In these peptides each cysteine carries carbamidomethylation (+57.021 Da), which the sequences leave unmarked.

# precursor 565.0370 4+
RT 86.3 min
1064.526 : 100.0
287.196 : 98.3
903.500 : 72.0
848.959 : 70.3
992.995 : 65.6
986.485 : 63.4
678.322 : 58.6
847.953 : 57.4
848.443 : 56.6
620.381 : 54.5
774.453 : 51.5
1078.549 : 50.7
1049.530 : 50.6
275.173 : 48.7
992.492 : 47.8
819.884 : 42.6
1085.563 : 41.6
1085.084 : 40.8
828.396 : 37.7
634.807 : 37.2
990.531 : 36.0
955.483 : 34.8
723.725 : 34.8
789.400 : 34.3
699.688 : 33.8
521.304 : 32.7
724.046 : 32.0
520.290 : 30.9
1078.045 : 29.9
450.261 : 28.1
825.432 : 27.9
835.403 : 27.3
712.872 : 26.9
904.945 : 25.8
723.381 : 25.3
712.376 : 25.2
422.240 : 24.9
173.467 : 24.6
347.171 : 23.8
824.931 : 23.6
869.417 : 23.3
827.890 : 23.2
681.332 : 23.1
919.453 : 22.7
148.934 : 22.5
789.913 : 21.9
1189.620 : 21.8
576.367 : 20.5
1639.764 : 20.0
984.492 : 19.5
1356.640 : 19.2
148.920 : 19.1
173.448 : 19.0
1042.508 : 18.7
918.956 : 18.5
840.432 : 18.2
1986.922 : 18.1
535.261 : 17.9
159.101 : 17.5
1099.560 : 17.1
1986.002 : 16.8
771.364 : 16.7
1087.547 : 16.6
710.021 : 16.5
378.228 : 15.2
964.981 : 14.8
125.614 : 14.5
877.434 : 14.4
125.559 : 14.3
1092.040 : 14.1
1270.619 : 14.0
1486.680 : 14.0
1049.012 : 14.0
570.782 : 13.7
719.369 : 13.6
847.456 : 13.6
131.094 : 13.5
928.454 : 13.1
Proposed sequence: SGLFVVGPESAGAHPGPACYRK
Est. probability: 0.99
Alternatives: none close
PTMs: only the fixed ones; Formula: C100H153N29O29S; Calculated mass: 2256.1110 Da; Precursor error: +3.5 ppm; Share of listed intensity explained: 54%; Backbone bonds with an ion: 16 of 21; Protein: 5-oxoprolinase (Oplah, Q8K010); Protein positions: 364-385; Taxon: Mus musculus; Observed mass: 2256.119 Da
Assigned peaks: z1 (131.09); z2 (287.20); z3 (450.26); z5 (681.33); z7 (835.40); z9++ (535.26); z10++ (570.78); z12++ (634.81); z13++ (678.32); z16++ (819.88); z17++ (869.42); z18++ (918.96); z19++ (992.49); z20++ (1049.01); z20+++ (699.69); c3 (275.17); c4 (422.24); c5 (521.30); c6 (620.38); c8 (774.45); c9 (903.50); c10 (990.53); c13 (1189.62); c15++ (712.38); c17++ (789.40); c18++ (824.93); c19++ (904.95); c20++ (986.49); c21++ (1064.53); c21+++ (710.02); z16+H (1639.76); c15++ M+1 (712.87); c18++ M+1 (825.43); z18++ M+1 (919.45); z19++ M+1 (993.00)

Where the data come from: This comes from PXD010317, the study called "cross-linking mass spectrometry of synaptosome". In terms of species, the sample is from Mus musculus. Sample conditions: run type: fraction series; strain: C57BL/6; material: cerebellum; extract: synaptosome fraction; treatment: DSSO cross-linking; fraction: SCX fraction 19. The proteins had been digested by trypsin. These are ETD spectra acquired on LTQ Orbitrap Elite.